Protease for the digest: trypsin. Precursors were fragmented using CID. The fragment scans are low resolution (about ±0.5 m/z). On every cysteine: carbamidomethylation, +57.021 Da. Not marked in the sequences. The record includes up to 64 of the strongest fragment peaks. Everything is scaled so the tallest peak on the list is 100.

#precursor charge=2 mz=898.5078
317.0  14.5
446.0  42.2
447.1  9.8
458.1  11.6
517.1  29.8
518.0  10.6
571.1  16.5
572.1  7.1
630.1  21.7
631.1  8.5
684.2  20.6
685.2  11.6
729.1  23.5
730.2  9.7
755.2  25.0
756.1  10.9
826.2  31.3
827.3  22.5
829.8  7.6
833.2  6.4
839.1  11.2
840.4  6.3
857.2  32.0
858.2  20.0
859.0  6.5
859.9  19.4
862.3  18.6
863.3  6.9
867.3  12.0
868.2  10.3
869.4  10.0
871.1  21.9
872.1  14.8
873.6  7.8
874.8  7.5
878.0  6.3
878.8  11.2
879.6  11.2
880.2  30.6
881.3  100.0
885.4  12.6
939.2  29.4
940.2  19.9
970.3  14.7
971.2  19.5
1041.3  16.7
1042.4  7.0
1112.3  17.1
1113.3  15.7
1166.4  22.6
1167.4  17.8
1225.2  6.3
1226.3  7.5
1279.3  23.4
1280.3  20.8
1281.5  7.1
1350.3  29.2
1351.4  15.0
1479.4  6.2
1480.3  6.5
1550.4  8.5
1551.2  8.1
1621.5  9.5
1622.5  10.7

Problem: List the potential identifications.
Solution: {"(pyro)-QAQFLLAAIQVIAEAAR": "99%"}

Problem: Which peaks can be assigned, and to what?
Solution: y3 (317.0), y4 (446.0), y4+i (447.1), b4 (458.1), y5 (517.1), y5+i (518.0), b5 (571.1), b5+i (572.1), y6 (630.1), y6+i (631.1), b6 (684.2), b6+i (685.2), y7 (729.1), y7+i (730.2), b7 (755.2), b7+i (756.1), b8 (826.2), y8 (857.2), y8+i (858.2), b9 (939.2), b9+i (940.2), y9 (970.3), y10 (1041.3), y10+i (1042.4), y11 (1112.3), b11 (1166.4), b11+i (1167.4), b12 (1279.3), b12+i (1280.3), b14 (1479.4), b14+i (1480.3), b15 (1550.4), b15+i (1551.2), b16 (1621.5), b16+i (1622.5)